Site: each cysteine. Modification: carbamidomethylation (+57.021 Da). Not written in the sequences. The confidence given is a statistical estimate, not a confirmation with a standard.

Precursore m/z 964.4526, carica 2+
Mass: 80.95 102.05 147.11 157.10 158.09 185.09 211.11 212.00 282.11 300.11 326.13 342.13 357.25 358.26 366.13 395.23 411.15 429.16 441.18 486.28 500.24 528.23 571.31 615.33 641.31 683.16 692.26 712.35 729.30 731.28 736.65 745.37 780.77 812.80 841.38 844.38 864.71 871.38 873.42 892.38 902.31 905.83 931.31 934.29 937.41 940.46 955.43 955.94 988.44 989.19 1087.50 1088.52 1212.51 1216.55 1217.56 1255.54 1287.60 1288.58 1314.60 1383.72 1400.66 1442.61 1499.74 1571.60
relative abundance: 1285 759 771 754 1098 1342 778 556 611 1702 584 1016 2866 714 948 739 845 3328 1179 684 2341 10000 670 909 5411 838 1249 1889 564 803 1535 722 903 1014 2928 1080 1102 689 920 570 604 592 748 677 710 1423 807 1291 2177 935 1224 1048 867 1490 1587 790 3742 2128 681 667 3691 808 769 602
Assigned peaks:
528.23 b5
641.31 b6
1287.60 y11
1400.66 y12
429.16 b4
841.38 b8
357.25 y3
988.44 y8
712.35 b7
300.11 b3
1217.56 y10 13C
1216.55 y10
940.46 b9
185.09 b2
955.94 precursor-NH3++
1087.50 y9
342.13 int PDE
873.42 y7
615.33 y5
411.15 b4-H2O
1442.61 b13
955.43 precursor-H2O++
147.11 y1
1499.74 y13
157.10 a2
486.28 y4
282.11 b3-H2O
Ranked matches: {"SPDEVIAEVDEEEEPIK": "very strong, 99%"}
Modifications: none; Intensity explained: 62%; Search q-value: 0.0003; Observed mass: 1926.891 Da; Order not shown by the fragments: S1-P2, P15-I16

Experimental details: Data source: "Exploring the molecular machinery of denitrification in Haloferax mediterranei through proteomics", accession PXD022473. The sample analysed here came from Haloferax mediterranei ATCC 33500. Recorded for this sample: strain: R-4 (ATCC 33500); material: membrane fraction (detergent micelles); genotype: wild type; treatment: anaerobic with 50 mM nitrate (denitrifying); time: 6 days anaerobic incubation; medium: 20% salt water with 0.5% yeast extract; extract: Triton X-100 solubilised membrane proteins; method: reversed-phase peptide LC, positive ESI QTOF, Auto MS/MS. The sample was digested using trypsin. Peptide fragmentation: CID.